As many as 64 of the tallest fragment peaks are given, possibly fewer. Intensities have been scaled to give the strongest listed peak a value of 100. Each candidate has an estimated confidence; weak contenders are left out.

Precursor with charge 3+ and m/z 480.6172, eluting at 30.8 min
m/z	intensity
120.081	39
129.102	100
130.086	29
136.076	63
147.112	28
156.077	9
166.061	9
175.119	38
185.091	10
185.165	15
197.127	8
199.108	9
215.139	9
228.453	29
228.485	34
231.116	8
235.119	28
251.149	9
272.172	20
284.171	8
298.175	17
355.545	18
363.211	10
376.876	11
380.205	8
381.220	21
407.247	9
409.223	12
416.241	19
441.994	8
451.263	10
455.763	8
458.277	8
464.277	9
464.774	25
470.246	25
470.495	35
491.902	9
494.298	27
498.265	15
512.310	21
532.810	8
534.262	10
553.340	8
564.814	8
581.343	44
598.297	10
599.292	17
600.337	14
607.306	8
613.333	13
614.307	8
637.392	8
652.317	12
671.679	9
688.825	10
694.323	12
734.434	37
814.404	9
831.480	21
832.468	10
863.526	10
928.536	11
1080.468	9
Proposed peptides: {"PSLLTPPPGAKPHK": 0.99}
Theoretical neutral mass: 1438.8296 Da
Precursor error: +0.1 ppm
Matched intensity: 35%
Bonds covered: 8 of 13
Measured neutral mass: 1438.830 Da
Termini: one end was not made by the enzyme
Peak identities:
129.102 → y1-18
130.086 → y1-17
147.112 → y1
185.091 → b2
284.171 → y2
298.175 → b3
363.211 → y3-18
381.220 → y3
416.241 → y8(2+)
451.263 → internal-PPGAK
464.774 → y9(2+)
494.298 → b5-18
512.310 → b5
734.434 → y7
831.480 → y8
928.536 → y9

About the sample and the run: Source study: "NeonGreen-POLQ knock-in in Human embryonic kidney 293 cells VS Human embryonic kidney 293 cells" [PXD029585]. Organism(s): Homo sapiens. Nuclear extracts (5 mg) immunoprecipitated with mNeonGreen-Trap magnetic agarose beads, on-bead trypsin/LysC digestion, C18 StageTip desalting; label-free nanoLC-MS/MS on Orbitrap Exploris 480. Conditions of this sample: strain: HEK-293T; material: nuclear extract; extract: mNeonGreen-Trap immunoprecipitation. Proteins were proteolysed with trypsin. Acquired on Orbitrap Exploris 480 with HCD.